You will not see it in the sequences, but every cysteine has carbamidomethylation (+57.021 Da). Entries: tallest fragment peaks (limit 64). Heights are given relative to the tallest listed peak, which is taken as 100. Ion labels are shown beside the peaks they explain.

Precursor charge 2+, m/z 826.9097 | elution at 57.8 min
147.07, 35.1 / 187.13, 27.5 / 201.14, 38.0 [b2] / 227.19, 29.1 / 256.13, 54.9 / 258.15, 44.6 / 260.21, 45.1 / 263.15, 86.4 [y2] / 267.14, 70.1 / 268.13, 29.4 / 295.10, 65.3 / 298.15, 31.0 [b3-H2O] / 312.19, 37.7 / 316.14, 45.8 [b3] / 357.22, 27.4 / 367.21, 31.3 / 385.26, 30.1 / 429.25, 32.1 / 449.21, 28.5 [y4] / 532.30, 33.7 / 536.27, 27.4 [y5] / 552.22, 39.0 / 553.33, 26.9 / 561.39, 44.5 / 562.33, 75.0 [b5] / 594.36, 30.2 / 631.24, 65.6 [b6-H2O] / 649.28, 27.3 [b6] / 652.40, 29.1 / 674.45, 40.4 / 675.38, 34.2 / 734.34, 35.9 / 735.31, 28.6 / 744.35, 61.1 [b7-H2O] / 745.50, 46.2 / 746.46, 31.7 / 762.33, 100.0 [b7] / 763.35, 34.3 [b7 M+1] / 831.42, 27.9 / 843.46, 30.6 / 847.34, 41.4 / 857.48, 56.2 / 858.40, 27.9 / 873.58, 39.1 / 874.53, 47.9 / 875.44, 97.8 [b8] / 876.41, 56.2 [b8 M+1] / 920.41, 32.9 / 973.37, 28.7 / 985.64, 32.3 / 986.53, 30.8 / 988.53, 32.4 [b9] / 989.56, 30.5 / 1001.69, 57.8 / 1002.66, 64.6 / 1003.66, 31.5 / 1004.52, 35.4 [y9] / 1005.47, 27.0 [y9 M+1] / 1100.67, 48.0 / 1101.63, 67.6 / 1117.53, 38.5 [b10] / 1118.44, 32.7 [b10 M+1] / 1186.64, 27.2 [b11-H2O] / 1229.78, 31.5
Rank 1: ISDMDSILLESVSFP [99%]
Elemental formula: C73H117N15O26S | Explained intensity: 36% | Bonds covered: 10 of 14 | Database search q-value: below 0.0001 | Source protein: glycine--tRNA ligase (Nmar_0063, A9A554) | Protein positions: 471-485 | Organism: Nitrosopumilus maritimus | Precursor neutral mass: 1651.805 Da

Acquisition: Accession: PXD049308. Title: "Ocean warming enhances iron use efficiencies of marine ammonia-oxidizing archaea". The sample was taken from Nitrosopumilus maritimus SCM1. Sample details: strain: SCM1; material: whole cells; medium: trace metal clean medium with 1 mM ammonia. Protein cleavage by trypsin. Measured on Orbitrap Fusion. Expect fragment mass errors of up to 0.5 m/z.